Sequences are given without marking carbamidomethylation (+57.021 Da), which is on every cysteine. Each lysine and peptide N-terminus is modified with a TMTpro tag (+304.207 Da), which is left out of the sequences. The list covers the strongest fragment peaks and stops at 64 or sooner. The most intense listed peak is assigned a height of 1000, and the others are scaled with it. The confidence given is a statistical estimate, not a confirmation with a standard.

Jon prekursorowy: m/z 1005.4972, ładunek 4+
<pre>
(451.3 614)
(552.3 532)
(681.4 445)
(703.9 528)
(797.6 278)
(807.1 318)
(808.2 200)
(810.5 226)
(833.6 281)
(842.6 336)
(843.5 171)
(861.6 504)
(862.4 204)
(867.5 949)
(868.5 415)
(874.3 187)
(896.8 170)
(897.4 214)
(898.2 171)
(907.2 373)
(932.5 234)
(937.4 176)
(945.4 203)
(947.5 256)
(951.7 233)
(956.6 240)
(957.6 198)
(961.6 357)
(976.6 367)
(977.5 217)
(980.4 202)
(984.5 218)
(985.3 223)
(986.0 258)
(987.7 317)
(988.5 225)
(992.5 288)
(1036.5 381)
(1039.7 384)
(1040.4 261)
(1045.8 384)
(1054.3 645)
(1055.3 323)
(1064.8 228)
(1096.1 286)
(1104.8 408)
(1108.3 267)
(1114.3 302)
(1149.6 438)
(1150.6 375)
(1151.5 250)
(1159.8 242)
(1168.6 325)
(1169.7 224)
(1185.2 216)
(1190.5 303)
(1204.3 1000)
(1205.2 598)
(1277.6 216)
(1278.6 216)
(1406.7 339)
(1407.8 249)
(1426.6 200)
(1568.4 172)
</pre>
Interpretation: FNLEEVLQEWEAEQGTQASNGDASTLGEETK (0.99)
Precursor error: +0.5 ppm; Explained intensity: 47%; Backbone bonds with an ion: 17 of 30; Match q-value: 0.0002; Species: Homo sapiens; Neutral mass: 4017.960 Da; Residues whose order the peaks leave open: F1-E5, L7-Q8, W10-A12, E13-Q14, S19-A23, S24-T25
Peak identities: 451.3 is y1; 552.3 is y2; 681.4 is y3; 810.5 is y4; 867.5 is y5; 980.4 is y6; 1168.6 is y8; 807.1 is y13^2+; 842.6 is y14^2+; 985.3 is y17^2+; 1114.3 is y19^2+; 937.4 is b5; 1036.5 is b6; 1277.6 is b8; 1406.7 is b9; 1054.3 is b15^2+; 1104.8 is b16^2+; 1204.3 is b18^2+; 897.4 is y15-H2O^2+ or b12^2+; 1149.6 is y20^2+ or b7; 1426.6 is b23^2+ or y24-H2O^2+; 868.5 is y5 M+1; 1169.7 is y8 M+1; 1278.6 is b8 M+1; 1407.8 is b9 M+1

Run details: The sample analysed here came from Homo sapiens. Sample details: material: retina (macular punch inferior to fovea); mixed in multiplex: post-mortem interval 12 h and 18 h, 7 donors; fraction: high pH fraction 24% acetonitrile. Enzyme: trypsin. Instrument = Orbitrap Eclipse; fragmentation = CID. Expect fragment mass errors of up to 0.5 m/z.